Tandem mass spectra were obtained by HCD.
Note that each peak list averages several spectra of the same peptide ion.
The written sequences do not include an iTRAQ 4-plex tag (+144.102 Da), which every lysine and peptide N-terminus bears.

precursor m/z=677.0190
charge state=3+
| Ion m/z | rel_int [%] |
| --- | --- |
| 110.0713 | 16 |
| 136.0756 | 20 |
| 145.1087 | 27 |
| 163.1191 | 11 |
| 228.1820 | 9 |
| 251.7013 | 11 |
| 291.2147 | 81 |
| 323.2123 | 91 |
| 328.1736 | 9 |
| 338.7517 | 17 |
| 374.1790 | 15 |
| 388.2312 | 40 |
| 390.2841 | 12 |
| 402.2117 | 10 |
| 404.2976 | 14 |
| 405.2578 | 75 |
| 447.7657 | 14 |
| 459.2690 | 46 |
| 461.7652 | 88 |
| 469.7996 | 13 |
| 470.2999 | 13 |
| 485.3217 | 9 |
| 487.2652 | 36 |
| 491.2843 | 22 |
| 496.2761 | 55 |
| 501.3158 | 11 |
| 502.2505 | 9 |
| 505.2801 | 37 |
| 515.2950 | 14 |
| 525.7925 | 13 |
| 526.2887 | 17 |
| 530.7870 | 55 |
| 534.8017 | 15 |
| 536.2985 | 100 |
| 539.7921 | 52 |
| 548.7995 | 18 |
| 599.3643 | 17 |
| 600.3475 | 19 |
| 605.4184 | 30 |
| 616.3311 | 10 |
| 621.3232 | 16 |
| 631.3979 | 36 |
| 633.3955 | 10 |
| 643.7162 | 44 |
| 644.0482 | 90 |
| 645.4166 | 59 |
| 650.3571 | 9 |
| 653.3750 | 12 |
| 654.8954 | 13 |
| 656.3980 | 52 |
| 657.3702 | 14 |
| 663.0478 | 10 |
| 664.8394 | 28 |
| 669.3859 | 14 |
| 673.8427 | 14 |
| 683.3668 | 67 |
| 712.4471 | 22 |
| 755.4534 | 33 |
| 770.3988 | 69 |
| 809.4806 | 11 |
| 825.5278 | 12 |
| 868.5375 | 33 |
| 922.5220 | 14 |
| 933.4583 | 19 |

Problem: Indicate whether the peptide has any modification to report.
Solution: No reportable modification.

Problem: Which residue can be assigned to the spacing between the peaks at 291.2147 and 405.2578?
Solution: Observed 114.0431, residue mass 114.0429, matched to asparagine (N).

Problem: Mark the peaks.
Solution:
y1+	291.21
y2+	405.26
y3+	536.30
y4+	683.37
y5+	770.40
y6+	933.46
b3+	645.42
b3++	323.21
b5+	922.52
b5++	461.77
b6++	505.28
b7++	548.80
b9++	673.84
y2-NH3+	388.23
b6-H2O++	496.28
b7-H2O++	539.79
b8-H2O++	621.32
b9-H2O++	664.84
imm. Y	136.08
intact tag	145.11

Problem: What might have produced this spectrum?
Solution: KLDYNSSYSFMNK
Match probability: 99%

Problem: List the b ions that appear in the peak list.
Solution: b3, b5, b6, b7 and b9.

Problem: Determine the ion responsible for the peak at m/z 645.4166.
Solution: m/z 645.4166 is assigned as b3+, that is, the first 3 residues (KLD), charge 1+.

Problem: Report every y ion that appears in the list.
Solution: y1, y2, y3, y4, y5 and y6.